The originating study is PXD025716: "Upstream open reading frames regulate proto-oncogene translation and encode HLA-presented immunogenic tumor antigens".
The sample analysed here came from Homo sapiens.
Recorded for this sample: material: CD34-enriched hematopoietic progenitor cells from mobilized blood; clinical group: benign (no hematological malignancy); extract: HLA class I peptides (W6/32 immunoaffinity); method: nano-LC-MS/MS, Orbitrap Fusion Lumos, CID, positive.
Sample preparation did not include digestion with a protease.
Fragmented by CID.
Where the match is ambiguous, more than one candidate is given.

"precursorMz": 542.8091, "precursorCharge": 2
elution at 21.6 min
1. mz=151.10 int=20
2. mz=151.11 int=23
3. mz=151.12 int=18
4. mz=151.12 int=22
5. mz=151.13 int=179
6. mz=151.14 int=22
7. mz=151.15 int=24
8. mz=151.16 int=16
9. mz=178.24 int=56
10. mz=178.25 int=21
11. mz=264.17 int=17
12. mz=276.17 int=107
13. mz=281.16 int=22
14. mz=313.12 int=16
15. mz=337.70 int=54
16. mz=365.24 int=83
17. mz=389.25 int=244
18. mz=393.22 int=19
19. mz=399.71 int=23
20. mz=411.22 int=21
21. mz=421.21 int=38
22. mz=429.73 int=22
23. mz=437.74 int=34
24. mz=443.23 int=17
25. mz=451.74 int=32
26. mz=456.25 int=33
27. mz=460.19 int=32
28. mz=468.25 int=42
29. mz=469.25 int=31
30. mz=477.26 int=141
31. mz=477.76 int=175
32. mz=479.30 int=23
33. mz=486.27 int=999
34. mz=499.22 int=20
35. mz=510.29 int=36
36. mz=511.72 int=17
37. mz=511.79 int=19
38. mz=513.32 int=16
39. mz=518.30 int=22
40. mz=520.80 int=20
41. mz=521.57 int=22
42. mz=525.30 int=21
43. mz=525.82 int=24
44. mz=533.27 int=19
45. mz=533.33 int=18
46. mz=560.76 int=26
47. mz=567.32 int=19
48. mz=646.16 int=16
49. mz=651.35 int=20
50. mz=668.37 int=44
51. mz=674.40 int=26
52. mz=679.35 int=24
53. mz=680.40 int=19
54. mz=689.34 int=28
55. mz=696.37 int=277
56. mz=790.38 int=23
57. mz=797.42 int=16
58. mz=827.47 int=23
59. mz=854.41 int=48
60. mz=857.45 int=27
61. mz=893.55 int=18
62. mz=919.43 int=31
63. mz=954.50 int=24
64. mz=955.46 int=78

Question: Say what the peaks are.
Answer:
264.17	b3-18
337.70	y5(2+)
389.25	y3
393.22	b4-18
411.22	b4
437.74	y7(2+)
468.25	b8-18(2+)
477.26	b8(2+)
477.76	y8-17(2+)
486.27	y8(2+)
518.30	y4
567.32	b5
668.37	a6
674.40	y5
679.35	b6-17
696.37	b6
797.42	b7
857.45	y7-17
954.50	y8-17

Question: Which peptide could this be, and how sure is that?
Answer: IPAERETRL
Probability correct: 99%